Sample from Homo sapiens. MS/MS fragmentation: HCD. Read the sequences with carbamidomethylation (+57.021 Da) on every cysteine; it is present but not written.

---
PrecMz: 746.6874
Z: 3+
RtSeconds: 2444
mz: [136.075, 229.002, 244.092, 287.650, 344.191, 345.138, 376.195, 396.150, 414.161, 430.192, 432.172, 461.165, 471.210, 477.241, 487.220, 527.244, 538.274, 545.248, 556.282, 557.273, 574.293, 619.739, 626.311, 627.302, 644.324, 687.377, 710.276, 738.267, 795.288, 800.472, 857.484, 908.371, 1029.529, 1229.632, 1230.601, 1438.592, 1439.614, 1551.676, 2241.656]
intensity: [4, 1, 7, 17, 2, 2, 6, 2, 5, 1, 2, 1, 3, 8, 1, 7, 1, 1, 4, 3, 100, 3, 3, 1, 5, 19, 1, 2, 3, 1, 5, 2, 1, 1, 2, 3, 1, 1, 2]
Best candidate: NETSIVSGGYGGSGDGLIPTGSGR [0.99]
Modified residues: none; Mass error: -7.0 ppm; Share of listed intensity explained: 89%; Protein match: Arfaptin-2 (ARFIP2, P53365); Position in protein: 46-69; Precursor neutral mass: 2237.040 Da; Order not shown by the fragments: N1-E2, S7-Y10, G11-S13, G14-D15, G21-R24
Peak annotations: 376.195 -> y4, 477.241 -> y5, 574.293 -> y6, 287.650 -> y6 2+, 687.377 -> y7, 344.191 -> y7 2+, 800.472 -> y8, 857.484 -> y9, 1029.529 -> y11, 1230.601 -> y14, 244.092 -> b2, 345.138 -> b3, 432.172 -> b4, 545.248 -> b5, 644.324 -> b6, 1438.592 -> b16, 1551.676 -> b17, 556.282 -> y6-H2O, 557.273 -> y6-NH3, 414.161 -> b4-H2O, 527.244 -> b5-H2O, 626.311 -> b6-H2O, 627.302 -> b6-NH3, 136.075 -> imm Y